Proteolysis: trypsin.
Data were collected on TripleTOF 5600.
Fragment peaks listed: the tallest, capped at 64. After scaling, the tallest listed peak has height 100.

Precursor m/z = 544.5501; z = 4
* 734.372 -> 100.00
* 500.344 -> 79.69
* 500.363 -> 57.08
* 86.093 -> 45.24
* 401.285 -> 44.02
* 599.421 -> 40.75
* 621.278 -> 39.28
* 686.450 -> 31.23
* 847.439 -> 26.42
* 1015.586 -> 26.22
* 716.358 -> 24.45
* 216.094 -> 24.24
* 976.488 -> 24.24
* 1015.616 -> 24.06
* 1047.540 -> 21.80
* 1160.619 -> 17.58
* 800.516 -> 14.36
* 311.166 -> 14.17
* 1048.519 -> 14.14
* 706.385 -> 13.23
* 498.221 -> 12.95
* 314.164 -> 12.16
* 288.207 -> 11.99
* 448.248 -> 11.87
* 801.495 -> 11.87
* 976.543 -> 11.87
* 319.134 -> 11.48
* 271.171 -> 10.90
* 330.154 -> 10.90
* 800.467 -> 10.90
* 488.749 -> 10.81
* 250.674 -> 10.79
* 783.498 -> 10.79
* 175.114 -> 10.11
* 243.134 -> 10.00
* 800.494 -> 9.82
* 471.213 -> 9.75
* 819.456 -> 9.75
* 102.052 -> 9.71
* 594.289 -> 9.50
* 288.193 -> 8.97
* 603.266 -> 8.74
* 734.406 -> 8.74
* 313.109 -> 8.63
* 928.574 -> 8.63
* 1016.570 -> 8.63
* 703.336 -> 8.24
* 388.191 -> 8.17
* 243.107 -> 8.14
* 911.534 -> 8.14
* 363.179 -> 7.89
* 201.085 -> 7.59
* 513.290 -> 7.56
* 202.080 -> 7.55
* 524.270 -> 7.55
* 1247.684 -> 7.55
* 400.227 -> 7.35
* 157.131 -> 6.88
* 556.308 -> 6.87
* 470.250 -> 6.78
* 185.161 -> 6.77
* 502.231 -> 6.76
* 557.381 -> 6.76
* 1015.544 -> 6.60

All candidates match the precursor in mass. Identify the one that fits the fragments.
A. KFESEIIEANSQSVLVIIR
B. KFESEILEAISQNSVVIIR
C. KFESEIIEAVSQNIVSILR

Answer: B
Matched b and y ions by option: 9 for A, 15 for B and 8 for C.

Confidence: near certain, 99%
Peaks accounted for: 734.372 b6, 500.363 y4, 401.285 y3, 599.421 y5, 621.278 b5, 686.450 y6, 1015.586 y9, 716.358 b6-18, 976.488 b8, 1047.540 b9, 1160.619 b10, 288.207 y2, 488.749 b8^2+, 243.134 int(EI), 800.494 y7, 603.266 b5-18, 928.574 y8, 388.191 b3-17, 243.107 int(QN), 911.534 y8-17, 201.085 int(EA), 202.080 int(NS), 524.270 b9^2+, 1015.544 y18-17^2+